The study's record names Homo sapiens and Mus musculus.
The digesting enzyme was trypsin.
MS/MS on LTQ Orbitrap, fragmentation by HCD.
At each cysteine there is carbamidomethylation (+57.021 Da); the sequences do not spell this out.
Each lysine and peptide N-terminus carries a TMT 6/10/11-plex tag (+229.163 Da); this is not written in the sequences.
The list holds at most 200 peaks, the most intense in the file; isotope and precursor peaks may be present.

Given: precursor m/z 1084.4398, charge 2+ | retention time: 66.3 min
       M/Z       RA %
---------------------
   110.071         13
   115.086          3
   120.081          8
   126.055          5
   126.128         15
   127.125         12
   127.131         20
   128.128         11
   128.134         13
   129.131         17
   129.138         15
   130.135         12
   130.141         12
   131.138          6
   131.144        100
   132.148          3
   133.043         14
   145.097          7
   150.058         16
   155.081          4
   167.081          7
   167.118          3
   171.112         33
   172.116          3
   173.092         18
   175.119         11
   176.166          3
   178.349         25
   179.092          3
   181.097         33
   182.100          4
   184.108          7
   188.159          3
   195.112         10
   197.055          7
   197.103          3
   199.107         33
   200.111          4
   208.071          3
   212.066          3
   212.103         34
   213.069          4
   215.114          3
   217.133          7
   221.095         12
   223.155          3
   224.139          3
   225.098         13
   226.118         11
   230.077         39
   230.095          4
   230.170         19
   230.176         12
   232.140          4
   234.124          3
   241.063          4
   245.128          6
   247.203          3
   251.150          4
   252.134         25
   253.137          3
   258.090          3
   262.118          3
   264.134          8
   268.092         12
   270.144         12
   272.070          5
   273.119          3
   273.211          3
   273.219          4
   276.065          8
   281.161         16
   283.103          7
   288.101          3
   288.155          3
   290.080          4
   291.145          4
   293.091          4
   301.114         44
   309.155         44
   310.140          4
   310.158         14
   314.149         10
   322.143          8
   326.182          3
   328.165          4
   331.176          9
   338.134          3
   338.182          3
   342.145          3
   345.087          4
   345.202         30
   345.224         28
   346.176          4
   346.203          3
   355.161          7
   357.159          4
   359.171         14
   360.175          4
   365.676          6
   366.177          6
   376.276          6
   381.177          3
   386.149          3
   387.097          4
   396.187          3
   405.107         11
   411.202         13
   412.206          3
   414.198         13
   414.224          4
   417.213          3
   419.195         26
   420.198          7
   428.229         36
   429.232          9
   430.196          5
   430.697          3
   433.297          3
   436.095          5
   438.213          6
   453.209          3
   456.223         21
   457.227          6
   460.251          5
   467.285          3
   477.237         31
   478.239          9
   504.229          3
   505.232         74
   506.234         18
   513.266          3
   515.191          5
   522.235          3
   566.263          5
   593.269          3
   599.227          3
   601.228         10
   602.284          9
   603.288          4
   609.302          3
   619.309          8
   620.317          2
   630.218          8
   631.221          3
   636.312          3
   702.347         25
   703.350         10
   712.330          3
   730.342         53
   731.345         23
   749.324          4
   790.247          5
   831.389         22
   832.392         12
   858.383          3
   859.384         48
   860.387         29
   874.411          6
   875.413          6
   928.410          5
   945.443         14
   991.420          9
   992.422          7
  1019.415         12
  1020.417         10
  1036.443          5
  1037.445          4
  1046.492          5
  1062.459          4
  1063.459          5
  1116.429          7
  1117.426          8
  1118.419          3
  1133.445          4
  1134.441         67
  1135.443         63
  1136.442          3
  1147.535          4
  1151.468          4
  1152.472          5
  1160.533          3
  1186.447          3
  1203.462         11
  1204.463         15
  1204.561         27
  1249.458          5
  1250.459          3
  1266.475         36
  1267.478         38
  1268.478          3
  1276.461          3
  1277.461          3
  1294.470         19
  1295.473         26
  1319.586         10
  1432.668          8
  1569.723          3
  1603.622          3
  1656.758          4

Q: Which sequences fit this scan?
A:
1) DCPQECDCPPNFPTAM - 0.99

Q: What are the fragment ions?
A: y1 +M = 150.06 | y2 +A = 221.10 | y3 +T = 322.14 | y4 +P = 419.20 | y5 +F = 566.26 | y8 +PPN = 874.41 | b1 +D = 345.20 | b2 +C = 505.23 | b3 +P = 602.28 | b4 +Q = 730.34 | b5 +E = 859.38 | b6 +C = 1019.42 | b7 +D = 1134.44 | b8 +C = 1294.47 | b4-H2O = 712.33 | b7-H2O = 1116.43 | b7-NH3 = 1117.43 | b8-H2O = 1276.46 | a2 = 477.24 | a4 = 702.35 | a5 = 831.39 | a6 = 991.42 | a8 = 1266.48 | internal PTA-H2O = 252.13 | internal PTA = 270.14 | internal PPN = 309.16 | internal FPT-H2O = 328.17 | internal FPT = 346.18 | internal PQE = 355.16 | internal PNF = 359.17 | internal CPQ = 386.15 | internal ECD-H2O = 387.10 | internal ECD = 405.11 | internal FPTA = 417.21 | internal CDC = 436.10 | internal PPNF = 456.22 | internal CPQE = 515.19 | internal PQECD = 630.22 | internal PQECDC = 790.25 | imm. F = 120.08 | imm. C(cam) = 133.04 | whole tag = 230.17 | reporter = 126.13 | reporter = 127.13 | reporter = 127.13 | reporter = 128.13 | reporter = 128.13 | reporter = 129.13 | reporter = 129.14 | reporter = 130.14 | reporter = 130.14 | reporter = 131.14 | reporter = 131.14 | reporter iso1 = 132.15 | internal PTA-H2O iso1 = 253.14 | internal PPN iso1 = 310.16 | b1 iso1 = 346.20 | internal PNF iso1 = 360.18 | y4 iso1 = 420.20 | internal PPNF iso1 = 457.23 | a2 iso1 = 478.24 | b2 iso1 = 506.23 | b3 iso1 = 603.29 | internal PQECD iso1 = 631.22 | a4 iso1 = 703.35 | b4 iso1 = 731.35 | a5 iso1 = 832.39 | b5 iso1 = 860.39 | y8 iso1 = 875.41 | a6 iso1 = 992.42 | b6 iso1 = 1020.42 | b7 iso1 = 1135.44 | b7 iso2 = 1136.44 | a8 iso1 = 1267.48 | a8 iso2 = 1268.48 | b8-H2O iso1 = 1277.46 | b8 iso1 = 1295.47

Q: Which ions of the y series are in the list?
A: y1, y2, y3, y4, y5 and y8.